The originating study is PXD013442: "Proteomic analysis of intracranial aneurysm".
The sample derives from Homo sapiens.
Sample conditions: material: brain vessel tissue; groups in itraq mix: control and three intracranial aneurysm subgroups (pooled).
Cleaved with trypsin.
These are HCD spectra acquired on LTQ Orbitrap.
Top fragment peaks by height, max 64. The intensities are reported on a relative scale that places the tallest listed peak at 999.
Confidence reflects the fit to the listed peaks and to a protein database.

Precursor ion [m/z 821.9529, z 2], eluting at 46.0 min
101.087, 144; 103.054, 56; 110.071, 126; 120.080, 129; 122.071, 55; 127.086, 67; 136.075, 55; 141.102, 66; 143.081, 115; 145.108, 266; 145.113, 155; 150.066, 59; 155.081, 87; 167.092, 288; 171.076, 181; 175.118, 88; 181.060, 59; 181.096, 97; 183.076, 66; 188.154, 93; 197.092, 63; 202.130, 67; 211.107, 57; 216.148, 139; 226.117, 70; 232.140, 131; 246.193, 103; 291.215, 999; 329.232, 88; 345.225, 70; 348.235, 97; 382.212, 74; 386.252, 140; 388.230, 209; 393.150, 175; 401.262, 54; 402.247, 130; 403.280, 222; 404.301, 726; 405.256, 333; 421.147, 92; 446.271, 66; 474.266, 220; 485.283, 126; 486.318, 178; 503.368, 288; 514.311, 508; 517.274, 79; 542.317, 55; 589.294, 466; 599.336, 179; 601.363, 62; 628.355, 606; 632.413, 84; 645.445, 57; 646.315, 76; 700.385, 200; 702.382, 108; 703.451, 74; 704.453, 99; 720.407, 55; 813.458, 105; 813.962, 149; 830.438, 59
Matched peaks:
  110.07 imm. H
  145.11 cleaved tag
  232.14 b1
  291.22 y1
  345.23 b2
  388.23 y2-NH3
  405.26 y2
  446.27 a3
  474.27 b3
  589.29 b4
  599.34 y3
  700.39 y4
  702.38 b5
  813.46 y5
  830.44 b6
Suggested sequence: (+144.10)-SLEDLQLTH(+57.02)NK(+144.10) (0.75)
Precursor neutral mass: 1641.891 Da